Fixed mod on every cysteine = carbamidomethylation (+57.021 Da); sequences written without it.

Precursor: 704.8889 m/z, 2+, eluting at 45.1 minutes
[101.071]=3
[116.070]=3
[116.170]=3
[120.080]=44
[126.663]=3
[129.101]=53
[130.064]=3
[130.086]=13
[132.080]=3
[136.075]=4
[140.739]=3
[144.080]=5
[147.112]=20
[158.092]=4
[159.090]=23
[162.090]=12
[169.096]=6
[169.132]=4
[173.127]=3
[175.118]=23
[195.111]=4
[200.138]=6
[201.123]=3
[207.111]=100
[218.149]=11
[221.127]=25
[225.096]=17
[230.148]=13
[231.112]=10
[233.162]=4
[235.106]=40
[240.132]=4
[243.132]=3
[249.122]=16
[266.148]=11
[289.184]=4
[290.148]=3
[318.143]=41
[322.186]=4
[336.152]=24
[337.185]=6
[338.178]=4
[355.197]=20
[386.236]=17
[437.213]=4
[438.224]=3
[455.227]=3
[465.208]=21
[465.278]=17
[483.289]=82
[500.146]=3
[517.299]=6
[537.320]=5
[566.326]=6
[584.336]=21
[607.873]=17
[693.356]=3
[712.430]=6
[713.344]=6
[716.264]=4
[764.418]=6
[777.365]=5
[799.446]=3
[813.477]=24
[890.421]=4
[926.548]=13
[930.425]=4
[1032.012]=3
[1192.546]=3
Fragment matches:
120.08: immonium F
129.10: y1-H2O
130.09: y1-NH3
147.11: y1
169.10: PA internal
195.11: PP internal
200.14: y2-H2O
201.12: y2-NH3
207.11: a2
218.15: y2
221.13: FT-CO internal
230.15: TK internal
231.11: FT-H2O internal
235.11: b2
240.13: PAA internal
249.12: FT internal
266.15: PPA internal
289.18: y3
318.14: b3-H2O
336.15: b3
337.19: PPAA internal
386.24: y4
465.21: b4-H2O
483.29: y5
537.32: y10++
566.33: y6-H2O
584.34: y6
712.43: y7
813.48: y8
Candidates: {"SFTFITKTPPAAK": "confident, 99%"}
Modified residues: none; Calculated mass: 1407.7762 Da; Backbone bonds with an ion: 10 of 12; From protein: Large ribosomal subunit protein uL11 (rplK, P0A463); Residues: 68-80; Stretches of unproven order: S1-F2, F4-I5

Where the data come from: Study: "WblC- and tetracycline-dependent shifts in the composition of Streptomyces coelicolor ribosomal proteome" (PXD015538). The material is from Streptomyces coelicolor A3(2). Sample details: strain: A3(2); material: 70S ribosome fraction; genotype: wild type; treatment: untreated. Proteins were subjected to digestion with trypsin. Run on Q Exactive, fragmented with HCD.